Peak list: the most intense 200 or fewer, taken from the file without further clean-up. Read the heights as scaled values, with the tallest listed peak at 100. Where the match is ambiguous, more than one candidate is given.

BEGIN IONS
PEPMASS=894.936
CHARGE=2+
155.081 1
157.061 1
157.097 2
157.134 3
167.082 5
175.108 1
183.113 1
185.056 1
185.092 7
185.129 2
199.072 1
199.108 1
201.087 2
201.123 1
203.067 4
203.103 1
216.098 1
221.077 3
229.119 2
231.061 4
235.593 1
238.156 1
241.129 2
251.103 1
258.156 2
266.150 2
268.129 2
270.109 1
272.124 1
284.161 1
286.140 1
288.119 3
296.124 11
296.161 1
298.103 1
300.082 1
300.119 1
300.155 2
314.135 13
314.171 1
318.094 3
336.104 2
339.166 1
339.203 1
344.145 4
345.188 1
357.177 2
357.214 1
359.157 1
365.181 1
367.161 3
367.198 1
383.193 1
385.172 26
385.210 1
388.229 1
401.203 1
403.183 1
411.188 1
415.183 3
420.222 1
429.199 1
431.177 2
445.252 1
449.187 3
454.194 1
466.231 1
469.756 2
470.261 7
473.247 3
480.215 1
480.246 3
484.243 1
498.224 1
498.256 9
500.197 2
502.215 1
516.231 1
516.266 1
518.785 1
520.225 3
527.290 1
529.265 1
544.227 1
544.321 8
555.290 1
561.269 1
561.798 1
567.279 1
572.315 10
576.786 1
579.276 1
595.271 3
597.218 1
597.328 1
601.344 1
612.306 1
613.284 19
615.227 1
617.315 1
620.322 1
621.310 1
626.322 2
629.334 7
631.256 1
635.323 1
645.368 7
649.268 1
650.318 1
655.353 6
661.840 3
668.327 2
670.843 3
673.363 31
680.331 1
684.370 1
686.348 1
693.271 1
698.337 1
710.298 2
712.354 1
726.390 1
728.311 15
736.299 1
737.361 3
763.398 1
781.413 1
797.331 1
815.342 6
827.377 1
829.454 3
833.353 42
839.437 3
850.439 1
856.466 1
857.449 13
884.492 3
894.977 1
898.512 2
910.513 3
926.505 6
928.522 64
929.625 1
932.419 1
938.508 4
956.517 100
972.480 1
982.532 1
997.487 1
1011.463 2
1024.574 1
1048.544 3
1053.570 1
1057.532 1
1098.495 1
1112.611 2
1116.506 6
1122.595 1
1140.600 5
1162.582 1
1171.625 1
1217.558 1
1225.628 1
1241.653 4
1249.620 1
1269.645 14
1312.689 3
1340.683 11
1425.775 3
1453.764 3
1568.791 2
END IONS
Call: TRSQVTPSVPSEALDDS (99%)
Modified residues: none
Formula: C73H121N21O31
Calculated mass: 1787.8537 Da
Bonds covered: 13 of 16
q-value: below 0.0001
Precursor neutral mass: 1787.857 Da
Peak assignments: PS-CO internal 157.097, AL-CO internal 157.134, PS-H2O internal 167.082, VT-H2O internal 183.113, PS internal 185.092, AL internal 185.129, TP internal 199.108, EA internal 201.087, VT internal 201.123, y2-H2O 203.067, SQ internal 216.098, y2 221.077, LD internal 229.119, DD internal 231.061, b2-NH3 241.129, b2 258.156, PSV-H2O internal 266.150, TPS-H2O internal 268.129, SEA-H2O internal 270.109, PSV internal 284.161, TPS internal 286.140, SEA internal 288.119, PSE-H2O internal 296.124, EAL-H2O internal 296.161, ALD internal 300.155, PSE internal 314.135, EAL internal 314.171, y3-H2O 318.094, y3 336.104, LDD internal 344.145, b3 345.188, PSEA internal 385.172, VTPS internal 385.210, SEAL internal 401.203, ALDD internal 415.183, b8-H2O++ 420.222, EALD internal 429.199, y4-H2O 431.177, a4 445.252, y4 449.187, b9-H2O++ 469.756, b4 473.247, PSEAL internal 498.256, y5-H2O 502.215, y5 520.225, b10++ 527.290, a5 544.321, b5-NH3 555.290, b11-H2O++ 561.798, b5 572.315, PSEALD internal 613.284, b12-H2O++ 626.322, y6-H2O 631.256, b12++ 635.323, a6 645.368, y6 649.268, b6-H2O 655.353, b13-H2O++ 661.840, b13++ 670.843, b6 673.363, y7 736.299, y8-H2O 815.342, a8 829.454, y8 833.353, b8-H2O 839.437, b8 857.449, a9 928.522, y9 932.419, b9-H2O 938.508, b9 956.517, b10 1053.570, y11-H2O 1098.495, a11 1112.611, y11 1116.506, b11-H2O 1122.595, b11 1140.600, y12 1217.558, a12 1241.653, b12 1269.645, a13 1312.689, b13 1340.683, a14 1425.775, b14 1453.764, b15 1568.791

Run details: The experiment did not involve protease digestion of the sample. What were the spectra measured on? Q Exactive.